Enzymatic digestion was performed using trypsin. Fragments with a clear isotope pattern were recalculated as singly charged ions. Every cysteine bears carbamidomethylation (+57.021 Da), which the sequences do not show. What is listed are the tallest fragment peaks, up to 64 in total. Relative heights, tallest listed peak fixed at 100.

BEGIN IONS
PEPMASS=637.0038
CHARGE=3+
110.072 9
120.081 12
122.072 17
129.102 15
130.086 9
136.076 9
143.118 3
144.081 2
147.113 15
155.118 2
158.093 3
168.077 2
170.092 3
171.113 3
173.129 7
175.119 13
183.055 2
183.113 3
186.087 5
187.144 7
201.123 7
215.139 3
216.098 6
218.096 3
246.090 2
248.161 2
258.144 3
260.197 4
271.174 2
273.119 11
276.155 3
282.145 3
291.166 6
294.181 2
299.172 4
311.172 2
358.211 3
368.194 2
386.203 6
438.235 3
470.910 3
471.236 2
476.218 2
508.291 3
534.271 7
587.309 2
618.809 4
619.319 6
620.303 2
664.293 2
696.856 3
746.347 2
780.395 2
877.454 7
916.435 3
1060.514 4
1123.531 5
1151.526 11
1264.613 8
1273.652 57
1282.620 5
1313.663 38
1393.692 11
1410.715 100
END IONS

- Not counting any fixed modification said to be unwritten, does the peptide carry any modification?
  No.

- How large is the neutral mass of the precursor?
  The neutral mass is 1907.990 Da, from (m/z − 1.00728) × 3.

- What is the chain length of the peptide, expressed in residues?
  It has 17 residues.

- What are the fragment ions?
  y1+ +K 147.113
y2+ +I 260.197
y4+ +NC 534.271
y6+ +PD 746.347
y11+ 1313.663
y12+ +P 1410.715
b2+ +LS 201.123
b4+ +QG 386.203
y1-H2O+ 129.102
y1-NH3+ 130.086
y12-NH3+ 1393.692
y12-H2O++ 696.856
b2-H2O+ 183.113
b3-H2O+ 311.172
b4-H2O+ 368.194
a2+ 173.129
a4+ 358.211
internal GL-CO 143.118
internal QG-CO 158.093
internal GL 171.113
internal QG 186.087
internal SQ 216.098
internal SQG 273.119
internal PPS 282.145
internal QGL 299.172

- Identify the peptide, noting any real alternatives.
  LSQGLPPSNLRPDNCIK
Estimated confidence: very strong

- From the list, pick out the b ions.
  b2 and b4.